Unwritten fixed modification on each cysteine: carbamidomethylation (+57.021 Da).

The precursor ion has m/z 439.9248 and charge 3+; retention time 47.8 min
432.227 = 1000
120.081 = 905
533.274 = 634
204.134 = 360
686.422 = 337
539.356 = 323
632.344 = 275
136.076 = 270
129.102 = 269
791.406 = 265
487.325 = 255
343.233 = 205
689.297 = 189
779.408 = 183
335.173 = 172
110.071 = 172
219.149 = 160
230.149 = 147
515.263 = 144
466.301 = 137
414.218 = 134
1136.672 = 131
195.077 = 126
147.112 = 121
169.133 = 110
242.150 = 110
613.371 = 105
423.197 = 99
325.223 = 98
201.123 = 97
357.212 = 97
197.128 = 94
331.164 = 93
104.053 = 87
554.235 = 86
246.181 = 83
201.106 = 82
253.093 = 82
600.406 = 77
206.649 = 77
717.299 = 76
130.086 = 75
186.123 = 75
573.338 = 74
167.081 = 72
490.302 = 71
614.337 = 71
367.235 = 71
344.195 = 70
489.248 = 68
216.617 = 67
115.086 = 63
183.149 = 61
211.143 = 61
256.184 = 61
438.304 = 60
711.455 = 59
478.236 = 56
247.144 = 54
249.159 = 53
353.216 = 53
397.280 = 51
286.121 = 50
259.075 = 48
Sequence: TKIPVFVTPMGK (firm)
Modified residues: none
Formula: C62H104N14O15S
Precursor mass error: -0.0 ppm
Matched intensity: 66%
Backbone bonds with an ion: 9 of 11
Protein: Pyruvate decarboxylase (SMACR_03488, A0A8S8ZJ11)
Protein positions: 246-257
Stretches of unproven order: T1-K2, P4-V5
Ions assigned: 147.112 y1; 204.134 y2; 335.173 y3; 432.227 y4; 216.617 y4++; 533.274 y5; 632.344 y6; 779.408 y7; 230.149 b2; 343.233 b3; 539.356 b5; 686.422 b6; 129.102 y1-H2O; 130.086 y1-NH3; 186.123 y2-H2O; 414.218 y4-H2O; 515.263 y5-H2O; 614.337 y6-H2O; 325.223 b3-H2O; 169.133 internal PV-CO; 183.149 internal IP-CO; 197.128 internal PV; 201.123 internal VT; 211.143 internal IP; 219.149 internal VF-CO; 247.144 internal VF; 286.121 internal PMG; 344.195 internal PVF; 438.304 internal KIPV; 104.053 imm. M; 120.081 imm. F

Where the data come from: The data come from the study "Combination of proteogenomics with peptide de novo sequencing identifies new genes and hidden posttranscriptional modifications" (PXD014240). The sample was obtained from Sordaria macrospora. Recorded for this sample: strain: R19027 (wild type); genotype: wild type; genome: PRJNA391581; material: mycelium; time: 7 days; medium: BMM liquid medium; method: trypsin digestion, pH 8. The sample was digested using trypsin.